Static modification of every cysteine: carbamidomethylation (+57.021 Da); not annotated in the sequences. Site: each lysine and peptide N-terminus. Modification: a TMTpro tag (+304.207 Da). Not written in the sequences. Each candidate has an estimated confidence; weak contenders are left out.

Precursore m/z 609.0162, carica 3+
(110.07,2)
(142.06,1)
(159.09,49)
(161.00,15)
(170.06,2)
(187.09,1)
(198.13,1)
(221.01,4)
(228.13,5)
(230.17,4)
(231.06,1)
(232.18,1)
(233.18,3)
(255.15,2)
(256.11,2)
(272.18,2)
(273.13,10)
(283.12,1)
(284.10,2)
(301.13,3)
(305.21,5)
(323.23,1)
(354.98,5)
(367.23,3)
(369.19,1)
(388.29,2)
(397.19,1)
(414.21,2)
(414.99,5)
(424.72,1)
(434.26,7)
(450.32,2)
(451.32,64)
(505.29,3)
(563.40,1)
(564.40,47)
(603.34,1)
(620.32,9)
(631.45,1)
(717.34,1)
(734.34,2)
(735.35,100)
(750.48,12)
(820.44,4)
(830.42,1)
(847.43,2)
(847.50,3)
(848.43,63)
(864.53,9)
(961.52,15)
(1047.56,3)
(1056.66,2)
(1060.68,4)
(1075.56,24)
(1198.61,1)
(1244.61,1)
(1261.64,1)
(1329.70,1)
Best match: EADDIINWLK
Estimated confidence: 0.99
Close rivals: n/a
Chemical formula: C71[13C]14H135N15[15N]4O24; Calculated mass: 1824.0278 Da; Intensity explained: 85%; Bonds covered: 9 of 9; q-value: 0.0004; Protein: Protein disulfide-isomerase (P4HB, A0A9F2R4S6); Species: Python bivittatus; Observed mass: 1824.027 Da; Order not shown by the fragments: none
Ion assignments:
- imm W, 159.09
- int(IN), 228.13
- int(DD), 231.06
- int(NW-CO), 273.13
- int(NW), 301.13
- tag ion, 305.21
- y3-NH3++, 367.23
- int(INW), 414.21
- b1+, 434.26
- y1+, 451.32
- b2+, 505.29
- y2+, 564.40
- precursor-NH3+++, 603.34
- b3+, 620.32
- b4-H2O+, 717.34
- b4+, 735.35
- y3+, 750.48
- a5+, 820.44
- b5-H2O+, 830.42
- y4-NH3+, 847.50
- b5+, 848.43
- y4+, 864.53
- b6+, 961.52
- a7+, 1047.56
- b7+, 1075.56
- b8-NH3+, 1244.61
- b8+, 1261.64

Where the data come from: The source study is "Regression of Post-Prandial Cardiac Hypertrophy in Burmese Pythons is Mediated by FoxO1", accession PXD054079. The biological material was derived from Python bivittatus. Recorded for this sample: material: heart ventricle tissue; mixed: pooled feeding timepoints (TMT multiplex). The proteins had been digested by trypsin. Instrument used: Q Exactive HF-X. Fragment peaks have been charge-reduced to 1+ wherever their charge could be determined.